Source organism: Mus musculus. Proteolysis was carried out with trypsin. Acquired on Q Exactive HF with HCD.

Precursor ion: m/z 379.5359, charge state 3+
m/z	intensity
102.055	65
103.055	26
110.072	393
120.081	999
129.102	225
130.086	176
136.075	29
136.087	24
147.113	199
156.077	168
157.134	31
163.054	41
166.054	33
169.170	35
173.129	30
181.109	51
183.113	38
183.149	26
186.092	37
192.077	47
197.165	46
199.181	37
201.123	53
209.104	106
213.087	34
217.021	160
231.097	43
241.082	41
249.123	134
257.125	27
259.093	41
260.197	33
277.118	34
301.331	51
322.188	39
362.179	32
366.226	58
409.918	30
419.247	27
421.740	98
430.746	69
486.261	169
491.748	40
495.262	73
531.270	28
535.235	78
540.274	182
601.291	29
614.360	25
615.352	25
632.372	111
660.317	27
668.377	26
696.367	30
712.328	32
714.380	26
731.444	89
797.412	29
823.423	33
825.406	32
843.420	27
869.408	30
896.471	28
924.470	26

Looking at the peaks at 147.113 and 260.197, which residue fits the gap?
Gap 113.084: leucine or isoleucine (L/I), residue mass 113.084.

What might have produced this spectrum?
#1 FEEVERSLK [confident]

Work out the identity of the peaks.
ion	m/z
Imm-E	102.055
Imm-F	120.081
y1-H2O	129.102
y1-NH3	130.086
y1	147.113
internal-SL-CO	173.129
internal-SL-H2O	183.113
internal-SL	201.123
internal-EE-CO	231.097
internal-EE-H2O	241.082
a2	249.123
internal-EE	259.093
y2	260.197
b2	277.118
y6^2	366.226
y7-H2O^2	421.740
y7^2	430.746
y8-H2O^2	486.261
y8^2	495.262
y5-H2O	614.360
y5-NH3	615.352
y5	632.372
y6	731.444

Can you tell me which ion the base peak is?
m/z 120.081 is Imm-F: the immonium ion of phenylalanine.